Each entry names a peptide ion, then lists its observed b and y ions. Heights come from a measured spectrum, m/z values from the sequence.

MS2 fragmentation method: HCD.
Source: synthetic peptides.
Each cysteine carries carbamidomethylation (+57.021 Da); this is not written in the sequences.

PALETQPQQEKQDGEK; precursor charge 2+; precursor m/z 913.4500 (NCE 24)
169.097:110 = b_2;
282.181:110 = b_3;
333.177:370 = y_3;
411.224:310 = b_4;
448.204:130 = y_4;
512.271:70 = b_5;
576.262:40 = y_5;
640.330:549 = b_6;
704.357:140 = y_6;
708.342:50 = y_12++;
772.863:70 = y_13++;
829.405:290 = y_14++;
833.400:140 = y_7;
840.397:230 = b_15++;
864.924:140 = y_15++;
865.441:90 = b_8;
1122.543:60 = b_10;
1186.570:999 = y_10;
1314.628:60 = y_11;
1415.676:140 = y_12;
1493.723:180 = b_13

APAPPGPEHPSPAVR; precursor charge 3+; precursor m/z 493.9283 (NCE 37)
169.097:599 = b_2;
175.119:160 = y_1;
221.642:60 = y_4++;
240.134:120 = b_3;
274.187:20 = y_2;
313.685:170 = y_6++;
345.224:20 = y_3;
382.214:100 = y_7++;
442.277:400 = y_4;
495.262:170 = y_9++;
523.773:240 = y_10++;
529.309:190 = y_5;
572.299:849 = y_11++;
620.825:759 = y_12++;
626.362:999 = y_6;
656.344:30 = y_13++;
763.421:240 = y_7;
892.464:40 = y_8;
989.516:60 = y_9;
1046.538:120 = y_10;
1143.591:220 = y_11

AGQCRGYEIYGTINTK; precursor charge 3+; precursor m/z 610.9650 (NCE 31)
129.066:80 = b_2;
147.113:40 = y_1;
248.160:80 = y_2;
362.203:200 = y_3;
397.174:50 = b_7++;
398.714:80 = y_7++;
461.695:210 = b_8++;
475.287:100 = y_4;
518.237:100 = b_9++;
573.256:20 = b_5;
576.335:150 = y_5;
630.278:50 = b_6;
633.357:849 = y_6;
787.885:80 = y_13++;
793.341:130 = b_7;
796.420:879 = y_7;
851.914:40 = y_14++;
880.425:50 = y_15++;
909.504:150 = y_8;
922.384:999 = b_8;
1035.468:380 = b_9;
1038.547:20 = y_9

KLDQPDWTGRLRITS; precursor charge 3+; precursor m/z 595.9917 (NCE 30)
242.186:69 = b_2;
357.213:138 = b_3;
545.312:758 = y_9++;
602.825:34 = y_10++;
651.352:551 = y_11++;
697.352:138 = b_6;
715.381:586 = y_12++;
772.894:999 = y_13++;
829.436:827 = y_14++

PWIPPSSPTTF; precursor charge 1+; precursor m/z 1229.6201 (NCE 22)
494.276:20 = b_4;
678.361:20 = b_6;
765.393:150 = b_7;
833.404:999 = y_8;
946.488:80 = y_9;
963.493:20 = b_9;
1064.541:60 = b_10

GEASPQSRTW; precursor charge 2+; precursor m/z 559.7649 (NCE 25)
187.071:250 = b_2;
205.097:60 = y_1;
258.108:200 = b_3;
306.145:40 = y_2;
345.140:260 = b_4;
387.698:639 = y_6++;
431.214:190 = y_7++;
442.193:10 = b_5;
457.720:80 = b_9++;
462.246:20 = y_3;
466.733:70 = y_8++;
549.278:80 = y_4;
677.337:60 = y_5;
774.389:999 = y_6;
813.385:40 = b_8;
861.421:260 = y_7;
914.433:80 = b_9;
932.458:200 = y_8

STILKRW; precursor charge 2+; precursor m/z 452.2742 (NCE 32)
189.087:250 = b_2;
205.097:559 = y_1;
301.692:60 = y_4++;
302.171:40 = b_3;
350.229:30 = b_6++;
358.234:200 = y_5++;
361.198:90 = y_2;
408.758:100 = y_6++;
489.293:410 = y_3;
602.377:999 = y_4;
715.461:589 = y_5

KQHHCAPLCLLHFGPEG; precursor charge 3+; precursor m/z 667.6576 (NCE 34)
257.161:182 = b_2;
266.143:114 = b_4++;
302.135:999 = y_3;
346.158:295 = b_5++;
359.156:522 = y_4;
381.677:999 = b_6++;
394.220:363 = b_3;
430.203:545 = b_7++;
486.745:250 = b_8++;
531.279:318 = b_4;
566.761:522 = b_9++;
620.313:182 = y_11++;
623.303:613 = b_10++;
643.283:840 = y_6;
679.845:409 = b_11++;
691.309:204 = b_5;
748.374:341 = b_12++;
756.367:409 = y_7;
762.346:840 = b_6;
850.419:409 = b_14++;
869.452:227 = y_8;
972.483:182 = b_8;
1029.482:613 = y_9;
1142.566:159 = y_10;
1239.619:250 = y_11;
1358.682:204 = b_11